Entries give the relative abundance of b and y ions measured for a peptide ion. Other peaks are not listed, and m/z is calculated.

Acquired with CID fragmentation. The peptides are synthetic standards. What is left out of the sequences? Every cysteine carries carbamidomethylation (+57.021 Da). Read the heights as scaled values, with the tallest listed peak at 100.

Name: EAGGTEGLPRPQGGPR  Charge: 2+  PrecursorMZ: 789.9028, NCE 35
258.108: 3.0 <b3>
272.172: 1.0 <y2>
386.215: 7.0 <y4>
416.178: 2.0 <b5>
432.744: 4.0 <y8^2>
484.743: 2.0 <b10^2>
489.286: 5.0 <y9^2>
514.273: 2.0 <y5>
517.796: 100.0 <y10^2>
545.220: 1.0 <b6>
582.318: 9.0 <y11^2>
597.299: 1.0 <b12^2>
602.242: 1.0 <b7>
611.326: 32.0 <y6>
625.810: 9.0 <b13^2>
632.841: 3.0 <y12^2>
654.321: 2.0 <b14^2>
661.352: 9.0 <y13^2>
689.863: 12.0 <y14^2>
715.326: 4.0 <b8>
725.381: 95.0 <y15^2>
864.480: 6.0 <y8>
968.480: 11.0 <b10>
977.564: 1.0 <y9>
1034.585: 4.0 <y10>
1163.628: 5.0 <y11>
1193.591: 3.0 <b12>
1250.612: 5.0 <b13>
1307.634: 3.0 <b14>
1404.687: 4.0 <b15>

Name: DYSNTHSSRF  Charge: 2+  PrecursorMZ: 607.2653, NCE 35
279.098: 6.2 <b2>
317.159: 6.2 <y5^2>
322.187: 4.2 <y2>
366.130: 4.2 <b3>
367.683: 8.3 <y6^2>
409.219: 18.8 <y3>
424.704: 10.4 <y7^2>
468.220: 70.8 <y8^2>
496.251: 41.7 <y4>
524.726: 37.5 <b9^2>
549.752: 100.0 <y9^2>
581.220: 8.3 <b5>
633.310: 35.4 <y5>
718.279: 10.4 <b6>
734.358: 16.7 <y6>
805.311: 4.2 <b7>
848.401: 8.3 <y7>
935.433: 25.0 <y8>

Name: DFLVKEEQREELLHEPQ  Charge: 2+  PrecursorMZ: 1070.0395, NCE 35
376.187: 2.8 <b3>
475.255: 1.4 <b4>
510.231: 7.0 <y4>
573.301: 8.5 <b9^2>
575.796: 2.8 <y9^2>
623.315: 4.2 <y5>
732.393: 1.4 <b6>
736.399: 2.8 <y6>
815.428: 1.4 <b13^2>
832.916: 2.8 <y13^2>
861.435: 5.6 <b7>
865.441: 2.8 <y7>
882.450: 4.2 <y14^2>
883.957: 53.5 <b14^2>
938.992: 9.9 <y15^2>
948.479: 100.0 <b15^2>
989.494: 2.8 <b8>
994.484: 1.4 <y8>
997.005: 23.9 <b16^2>
1012.526: 22.5 <y16^2>
1145.595: 2.8 <b9>
1150.585: 2.8 <y9>
1274.638: 2.8 <b10>
1278.644: 2.8 <y10>
1403.680: 8.5 <b11>
1407.686: 2.8 <y11>
1516.764: 9.9 <b12>
1536.729: 2.8 <y12>
1629.848: 18.3 <b13>
1664.824: 1.4 <y13>
1766.907: 7.0 <b14>
1895.950: 8.5 <b15>

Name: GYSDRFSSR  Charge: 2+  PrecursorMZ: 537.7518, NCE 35
175.119: 5.0 <y1>
262.151: 1.0 <y2>
349.183: 2.0 <y3>
496.251: 100.0 <y4>
579.252: 86.0 <b5>
726.321: 7.0 <b6>
813.353: 8.0 <b7>
900.385: 8.0 <b8>

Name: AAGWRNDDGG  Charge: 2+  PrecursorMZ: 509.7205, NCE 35
200.103: 5.0 <b3>
248.088: 5.0 <y3>
271.645: 1.0 <b5^2>
363.115: 4.0 <y4>
386.182: 11.0 <b4>
410.173: 5.0 <y7^2>
438.683: 100.0 <y8^2>
443.694: 65.0 <b8^2>
472.204: 25.0 <b9^2>
474.202: 38.0 <y9^2>
477.158: 13.0 <y5>
542.283: 12.0 <b5>
633.259: 42.0 <y6>
656.326: 8.0 <b6>
771.353: 17.0 <b7>
819.338: 16.0 <y7>
876.359: 69.0 <y8>
886.380: 20.0 <b8>
947.397: 1.0 <y9>

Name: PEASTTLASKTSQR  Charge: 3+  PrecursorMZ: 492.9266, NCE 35
175.119: 2.0 <y1>
227.103: 18.0 <b2>
298.140: 5.0 <b3>
303.178: 1.0 <y2>
310.180: 1.0 <y5^2>
353.696: 5.0 <y6^2>
385.172: 1.0 <b4>
389.214: 4.0 <y7^2>
390.210: 7.0 <y3>
445.756: 3.0 <y8^2>
486.219: 3.0 <b5>
544.285: 2.0 <b11^2>
546.804: 6.0 <y10^2>
587.267: 3.0 <b6>
587.801: 1.0 <b12^2>
590.320: 14.0 <y11^2>
619.352: 6.0 <y5>
625.839: 100.0 <y12^2>
690.360: 66.0 <y13^2>
700.351: 3.0 <b7>
706.384: 11.0 <y6>
771.388: 1.0 <b8>
777.421: 8.0 <y7>
858.420: 2.0 <b9>
890.505: 1.0 <y8>

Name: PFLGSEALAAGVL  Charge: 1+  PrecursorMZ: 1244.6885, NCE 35
415.234: 2.0 <b4>
502.266: 1.0 <b5>
631.309: 5.0 <b6>
702.346: 9.0 <b7>
815.430: 16.0 <b8>
830.462: 1.0 <y9>
886.467: 27.0 <b9>
887.483: 2.0 <y10>
957.504: 43.0 <b10>
1000.567: 5.0 <y11>
1014.525: 37.0 <b11>
1113.594: 100.0 <b12>

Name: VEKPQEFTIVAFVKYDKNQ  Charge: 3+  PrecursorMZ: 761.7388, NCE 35
261.119: 1.0 <y2>
357.213: 1.0 <b3>
389.214: 3.0 <y3>
504.241: 2.0 <y4>
521.272: 2.0 <y8^2>
536.787: 1.0 <b9^2>
556.790: 1.0 <y9^2>
606.325: 1.0 <y10^2>
667.305: 7.0 <y5>
695.374: 2.0 <b12^2>
711.367: 3.0 <b6>
713.390: 5.0 <y12^2>
744.909: 3.0 <b13^2>
786.925: 2.0 <y13^2>
795.400: 6.0 <y6>
851.446: 2.0 <y14^2>
858.436: 2.0 <b7>
890.488: 5.0 <b15^2>
894.468: 5.0 <y7>
915.475: 3.0 <y15^2>
948.001: 8.0 <b16^2>
959.483: 2.0 <b8>
964.002: 100.0 <y16^2>
1012.049: 67.0 <b17^2>
1028.049: 12.0 <y17^2>
1041.536: 6.0 <y8>
1069.070: 49.0 <b18^2>
1072.567: 3.0 <b9>
1112.573: 5.0 <y9>
1171.636: 2.0 <b10>
1211.642: 2.0 <y10>
1242.673: 2.0 <b11>
1488.810: 1.0 <b13>

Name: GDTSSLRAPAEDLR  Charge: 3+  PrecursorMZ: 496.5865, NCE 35
173.056: 4.9 <b2>
175.119: 3.3 <y1>
274.103: 9.8 <b3>
288.203: 65.6 <y2>
350.685: 24.6 <y6^2>
359.180: 1.6 <b7^2>
361.135: 4.9 <b4>
386.203: 21.3 <y7^2>
394.698: 11.5 <b8^2>
403.230: 3.3 <y3>
443.225: 4.9 <b9^2>
448.167: 8.2 <b5>
464.254: 27.9 <y8^2>
478.743: 41.0 <b10^2>
520.796: 47.5 <y9^2>
532.273: 6.6 <y4>
543.265: 6.6 <b11^2>
561.251: 4.9 <b6>
564.312: 100.0 <y10^2>
600.778: 14.8 <b12^2>
603.310: 6.6 <y5>
607.828: 62.3 <y11^2>
657.320: 4.9 <b13^2>
658.352: 50.8 <y12^2>
700.362: 18.0 <y6>
717.353: 3.3 <b7>
771.400: 6.6 <y7>
788.390: 8.2 <b8>

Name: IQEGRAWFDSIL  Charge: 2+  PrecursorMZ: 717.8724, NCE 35
242.150: 4.2 <b2>
245.186: 5.6 <y2>
332.218: 7.0 <y3>
371.193: 4.2 <b3>
428.214: 2.8 <b4>
447.245: 4.2 <y4>
494.754: 2.8 <b8^2>
552.267: 22.5 <b9^2>
584.315: 15.5 <b5>
594.313: 19.7 <y5>
595.783: 70.4 <b10^2>
597.301: 4.2 <y10^2>
652.325: 100.0 <b11^2>
655.352: 15.5 <b6>
661.330: 11.3 <y11^2>
780.393: 5.6 <y6>
841.432: 39.4 <b7>
851.430: 4.2 <y7>
988.500: 32.4 <b8>
1007.531: 2.8 <y8>
1064.552: 7.0 <y9>
1103.527: 23.9 <b9>
1190.559: 23.9 <b10>
1193.595: 22.5 <y10>
1303.643: 2.8 <b11>

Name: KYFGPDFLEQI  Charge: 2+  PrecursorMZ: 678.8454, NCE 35
260.160: 13.0 <y2>
292.166: 6.0 <b2>
389.203: 8.0 <y3>
439.234: 18.0 <b3>
484.747: 4.0 <b8^2>
496.255: 12.0 <b4>
502.287: 9.0 <y4>
549.269: 12.0 <b9^2>
593.308: 1.0 <b5>
613.298: 100.0 <b10^2>
649.356: 7.0 <y5>
708.335: 12.0 <b6>
855.404: 27.0 <b7>
861.435: 8.0 <y7>
918.457: 22.0 <y8>
968.488: 50.0 <b8>
1065.525: 12.0 <y9>
1097.530: 58.0 <b9>
1225.589: 8.0 <b10>

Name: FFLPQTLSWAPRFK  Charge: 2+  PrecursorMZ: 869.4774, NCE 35
295.144: 7.0 <b2>
408.228: 2.0 <b3>
547.335: 27.0 <y4>
617.341: 2.0 <y10^2>
618.372: 18.0 <y5>
665.867: 100.0 <y11^2>
722.409: 33.0 <y12^2>
734.387: 18.0 <b6>
795.943: 2.0 <y13^2>
796.425: 2.0 <b13^2>
804.452: 11.0 <y6>
847.471: 7.0 <b7>
891.484: 23.0 <y7>
934.503: 1.0 <b8>
1004.568: 9.0 <y8>
1105.615: 11.0 <y9>
1120.583: 2.0 <b9>
1191.620: 6.0 <b10>
1233.674: 3.0 <y10>
1330.727: 38.0 <y11>
1443.811: 2.0 <y12>
1444.774: 2.0 <b12>

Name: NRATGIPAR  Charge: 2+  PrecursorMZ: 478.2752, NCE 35
175.119: 38.0 <y1>
228.650: 5.0 <y4^2>
246.156: 3.0 <y2>
271.151: 20.0 <b2>
307.174: 5.0 <b6^2>
307.685: 9.0 <y6^2>
342.188: 9.0 <b3>
343.209: 50.0 <y3>
421.254: 9.0 <y8^2>
443.236: 15.0 <b4>
456.293: 38.0 <y4>
500.258: 5.0 <b5>
513.314: 34.0 <y5>
613.342: 100.0 <b6>
614.362: 73.0 <y6>
685.399: 76.0 <y7>
781.432: 72.0 <b8>